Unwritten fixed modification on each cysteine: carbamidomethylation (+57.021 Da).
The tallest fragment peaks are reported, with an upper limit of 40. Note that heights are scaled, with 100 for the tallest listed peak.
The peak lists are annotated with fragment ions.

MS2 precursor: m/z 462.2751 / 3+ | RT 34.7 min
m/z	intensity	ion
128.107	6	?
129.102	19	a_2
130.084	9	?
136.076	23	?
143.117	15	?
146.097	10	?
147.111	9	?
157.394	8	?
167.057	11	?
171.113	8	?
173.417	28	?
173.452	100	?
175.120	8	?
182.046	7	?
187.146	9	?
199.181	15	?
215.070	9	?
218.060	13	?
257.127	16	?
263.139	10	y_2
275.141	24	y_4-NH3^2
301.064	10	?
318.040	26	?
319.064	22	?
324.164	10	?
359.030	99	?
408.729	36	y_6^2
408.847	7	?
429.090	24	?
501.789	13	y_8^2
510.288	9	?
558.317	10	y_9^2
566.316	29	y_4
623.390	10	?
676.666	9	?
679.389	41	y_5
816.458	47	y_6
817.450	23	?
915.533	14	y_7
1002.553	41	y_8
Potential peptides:
#1 VGLISVHLFRPF | high
Modified residues: none | Chemical formula: C68H105N17O14 | Explained intensity: 34% | Backbone bonds with an ion: 7 of 11 | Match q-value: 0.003 | Observed mass: 1383.803 Da

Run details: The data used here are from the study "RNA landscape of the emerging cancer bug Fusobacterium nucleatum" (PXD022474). Organism(s): Fusobacterium nucleatum subsp. nucleatum ATCC 23726. Conditions of this sample: strain: ATCC 23726. Digest: trypsin. Run on Orbitrap Fusion, fragmented with HCD.